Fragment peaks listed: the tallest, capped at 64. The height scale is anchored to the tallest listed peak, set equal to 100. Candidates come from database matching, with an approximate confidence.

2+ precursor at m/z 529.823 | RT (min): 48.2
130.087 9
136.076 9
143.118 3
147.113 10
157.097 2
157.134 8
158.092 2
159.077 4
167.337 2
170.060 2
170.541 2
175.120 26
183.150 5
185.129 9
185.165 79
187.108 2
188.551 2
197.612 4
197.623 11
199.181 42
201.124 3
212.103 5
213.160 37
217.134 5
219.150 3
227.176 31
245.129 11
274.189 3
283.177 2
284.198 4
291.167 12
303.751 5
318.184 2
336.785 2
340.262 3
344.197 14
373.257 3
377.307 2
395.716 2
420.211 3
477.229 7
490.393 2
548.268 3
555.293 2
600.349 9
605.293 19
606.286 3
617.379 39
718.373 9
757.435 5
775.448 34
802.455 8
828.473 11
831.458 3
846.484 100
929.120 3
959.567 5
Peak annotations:
175.12 → y1+ +R
274.19 → y2+ +V
373.26 → y3+ +V
617.38 → y5+ +PF
775.45 → y7+ +GT
846.48 → y8+ +A
959.57 → y9+ +L
213.16 → b2+ +VL
284.20 → b3+ +A
158.09 → y1-NH3+
600.35 → y5-NH3+
757.44 → y7-H2O+
828.47 → y8-H2O+
185.17 → a2+
157.13 → int LA-CO
159.08 → int GT
185.13 → int LA
217.13 → int PF-CO
245.13 → int PF
344.20 → int PFV
Rank 1: VLAGTPFVVR, probability 99%
Elemental formula: C50H83N13O12 | Calculated mass: 1057.6284 Da | Cleavages seen: 7 of 9 | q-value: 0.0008 | Taxon: Equus caballus | Neutral mass: 1057.631 Da

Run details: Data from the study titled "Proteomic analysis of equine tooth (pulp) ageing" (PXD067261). The sample was obtained from Equus caballus. Label-free proteomics of horse cheek tooth dental pulp to characterise protein changes with ageing and dental disease. Teeth came from mature adult, old healthy and diseased (apical infection) horses, with old healthy teeth as age-matched controls for disease. Experimental condition: material: dental pulp of cheek tooth; extract: guanidine hydrochloride extract. Digestion protease: trypsin. MS used: Q Exactive HF.